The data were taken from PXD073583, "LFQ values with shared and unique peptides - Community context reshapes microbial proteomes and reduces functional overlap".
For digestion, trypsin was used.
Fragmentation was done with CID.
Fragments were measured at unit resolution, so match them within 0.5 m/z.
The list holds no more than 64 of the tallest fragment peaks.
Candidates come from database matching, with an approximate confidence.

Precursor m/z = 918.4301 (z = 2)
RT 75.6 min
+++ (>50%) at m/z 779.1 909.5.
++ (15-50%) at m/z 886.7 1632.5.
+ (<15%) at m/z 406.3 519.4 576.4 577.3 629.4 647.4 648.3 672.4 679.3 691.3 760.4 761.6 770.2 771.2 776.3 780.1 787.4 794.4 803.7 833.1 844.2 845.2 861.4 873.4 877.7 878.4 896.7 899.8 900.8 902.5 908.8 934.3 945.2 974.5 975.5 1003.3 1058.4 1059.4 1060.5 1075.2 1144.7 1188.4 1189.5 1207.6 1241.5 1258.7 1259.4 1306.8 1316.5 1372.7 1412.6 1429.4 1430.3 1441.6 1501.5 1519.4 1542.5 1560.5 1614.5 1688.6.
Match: DIATEVFGTDDPEEIGK
Conf.: 99%
Other possibilities: nothing close
Chemical formula: C79H122N18O32
Calculated monoisotopic mass: 1834.8473 Da
Error: -0.9 ppm
Bonds covered: 5 of 16
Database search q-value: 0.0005
From protein: Multiple sugar transport system substrate-binding protein (SAMN02745229_02958, A0A1M6AGV5)
Position in protein: 167-183
Organism: Butyrivibrio fibrisolvens
Observed mass: 1834.846 Da
Order not fixed by the main ion series: D1-V6, G8-T9, P12-K17
Explained peaks:
672.4 y6
787.4 y7
902.5 y8
1060.5 y10
1207.6 y11
629.4 b6
776.3 b7
909.5 p-H2O 2+